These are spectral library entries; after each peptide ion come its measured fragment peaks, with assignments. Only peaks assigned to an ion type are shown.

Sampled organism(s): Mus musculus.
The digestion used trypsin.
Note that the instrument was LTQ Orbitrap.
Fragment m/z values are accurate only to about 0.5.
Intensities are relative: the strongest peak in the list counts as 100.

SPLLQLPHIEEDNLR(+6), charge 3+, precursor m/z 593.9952
280.29 9 b3-H2O
298.21 15 b3
408.36 6 y3
411.36 14 b4
444.05 5 b8^2
516.42 16 y8^2
521.22 5 b5-H2O
532.66 12 y13^3
539.50 5 b5
621.63 28 y10^2
685.38 61 y11^2
741.84 91 y12^2
781.38 11 y6
798.76 100 y13^2
886.43 4 b8
894.52 8 y7
1128.59 14 y9 or b10
Certainty: 99%